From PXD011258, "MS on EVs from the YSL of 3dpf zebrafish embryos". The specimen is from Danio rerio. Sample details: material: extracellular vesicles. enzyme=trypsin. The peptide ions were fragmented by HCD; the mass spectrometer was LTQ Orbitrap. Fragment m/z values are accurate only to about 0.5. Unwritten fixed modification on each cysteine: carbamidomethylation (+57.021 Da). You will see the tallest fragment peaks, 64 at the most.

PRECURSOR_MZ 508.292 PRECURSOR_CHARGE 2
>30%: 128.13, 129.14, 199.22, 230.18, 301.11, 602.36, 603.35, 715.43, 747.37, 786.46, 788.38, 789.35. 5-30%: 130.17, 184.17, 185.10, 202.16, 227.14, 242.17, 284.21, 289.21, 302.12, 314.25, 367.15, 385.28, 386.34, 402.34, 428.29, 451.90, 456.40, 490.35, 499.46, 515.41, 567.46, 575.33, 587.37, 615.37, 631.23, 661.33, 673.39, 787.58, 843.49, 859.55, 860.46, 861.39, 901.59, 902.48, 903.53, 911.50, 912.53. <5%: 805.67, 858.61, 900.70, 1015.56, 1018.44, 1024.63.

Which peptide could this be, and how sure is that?
NDAISILAAK
Confidence: 99%
Next best: none

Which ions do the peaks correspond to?
mz,ion
289.21,y3
402.34,y4
515.41,y5
602.36,y6
715.43,y7
786.46,y8
901.59,y9
230.18,b2
301.11,b3
385.28,y4-NH3
284.21,b3-NH3
202.16,a2
499.46,prec-H2O(2+)
603.35,y6 M+1
787.58,y8 M+1

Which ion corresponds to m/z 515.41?
Peak at m/z 515.41, assigned y5: the last 5 residues (ILAAK), charge 1+.